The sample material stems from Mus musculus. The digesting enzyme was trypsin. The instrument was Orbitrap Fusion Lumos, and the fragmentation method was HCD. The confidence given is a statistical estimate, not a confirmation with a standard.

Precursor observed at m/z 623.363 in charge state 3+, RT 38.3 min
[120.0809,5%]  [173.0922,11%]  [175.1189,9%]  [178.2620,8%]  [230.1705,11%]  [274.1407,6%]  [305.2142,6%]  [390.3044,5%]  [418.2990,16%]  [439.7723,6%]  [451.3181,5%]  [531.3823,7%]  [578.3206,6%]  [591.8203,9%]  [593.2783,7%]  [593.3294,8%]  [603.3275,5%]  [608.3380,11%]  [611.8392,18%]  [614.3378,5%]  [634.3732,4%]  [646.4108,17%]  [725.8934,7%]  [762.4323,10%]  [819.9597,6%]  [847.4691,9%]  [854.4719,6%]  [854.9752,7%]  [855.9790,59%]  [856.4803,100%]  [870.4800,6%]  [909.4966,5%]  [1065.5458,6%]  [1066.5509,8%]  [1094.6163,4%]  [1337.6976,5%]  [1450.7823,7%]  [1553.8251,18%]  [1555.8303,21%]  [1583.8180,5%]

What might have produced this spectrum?
  [TMTpro]-ILDQSEAEK[TMTpro]AR, firm, 99%

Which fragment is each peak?
y1 = 175.12, intact tag = 305.21, a1 = 390.30, b1 = 418.30, y5^2 = 439.77, b2 = 531.38, y8-NH3^2 = 603.33, y8^2 = 611.84, b3 = 646.41, y10^2 = 725.89, int EAEK[TMTpro] = 762.43, y7 = 1094.62, y9 = 1337.70, y10 = 1450.78

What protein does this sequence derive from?
Major vault protein (Mvp, Q9EQK5), residues 693 to 703.